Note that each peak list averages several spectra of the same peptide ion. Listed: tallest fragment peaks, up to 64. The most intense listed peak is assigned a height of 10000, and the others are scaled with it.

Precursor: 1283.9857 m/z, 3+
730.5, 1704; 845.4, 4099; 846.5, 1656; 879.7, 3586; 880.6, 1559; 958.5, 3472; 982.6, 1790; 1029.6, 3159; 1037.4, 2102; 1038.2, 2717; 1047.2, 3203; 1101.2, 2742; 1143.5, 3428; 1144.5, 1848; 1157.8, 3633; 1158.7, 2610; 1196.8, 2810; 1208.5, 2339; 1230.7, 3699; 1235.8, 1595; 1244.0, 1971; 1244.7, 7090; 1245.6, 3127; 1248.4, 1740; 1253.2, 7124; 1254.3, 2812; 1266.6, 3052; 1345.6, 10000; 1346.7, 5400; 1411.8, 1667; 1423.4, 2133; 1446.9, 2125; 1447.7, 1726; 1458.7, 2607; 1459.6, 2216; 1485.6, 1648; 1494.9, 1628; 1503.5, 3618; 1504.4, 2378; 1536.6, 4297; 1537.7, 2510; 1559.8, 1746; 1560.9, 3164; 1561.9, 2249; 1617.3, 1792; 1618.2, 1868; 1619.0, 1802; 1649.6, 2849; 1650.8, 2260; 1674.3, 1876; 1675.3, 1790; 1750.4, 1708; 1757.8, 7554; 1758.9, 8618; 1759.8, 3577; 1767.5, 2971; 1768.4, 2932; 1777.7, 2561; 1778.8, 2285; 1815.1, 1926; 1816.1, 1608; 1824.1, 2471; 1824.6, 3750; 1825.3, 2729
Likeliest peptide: MIHTPDADLDVTNILQADEPTTLTTNALDLNSVLGK (confidence 99%)
Modified residues: none
Formula: C165H273N43O60S
Calculated monoisotopic mass: 3848.9354 Da
Backbone bonds with an ion: 21 of 35
Organism: Rattus norvegicus
Stretches of unproven order: M1-D8, L9-V11, T12-N13, A17-D18, P20-T21, S32-V33, G35-K36
Identified fragments:
y8 845.4
y8 isotope 846.5
y9 958.5
b18++ 982.6
y10 1029.6
y20++ 1037.4
b19++ 1047.2
y21++ 1101.2
y11 1143.5
y11 isotope 1144.5
y22++ 1157.8
b11 1208.5
b23-H2O++ 1244.0
y12 1244.7
y12 isotope 1245.6
b23++ 1253.2
y13 1345.6
y13 isotope 1346.7
b13 1423.4
b27++ 1446.9
y14 1458.7
y14 isotope 1459.6
y28++ 1485.6
b28++ 1503.5
b14 1536.6
b14 isotope 1537.7
y15 1559.8
b29++ 1560.9
b30++ 1617.3
b15 1649.6
b31++ 1674.3
y17 1757.8
y17 isotope 1758.9
b33++ 1767.5
b16 1777.7
b16 isotope 1778.8
b34++ 1824.1

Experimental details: Species of origin: Rattus norvegicus. For these spectra the fragmentation method was CID. Fragment m/z values are accurate only to about 0.5.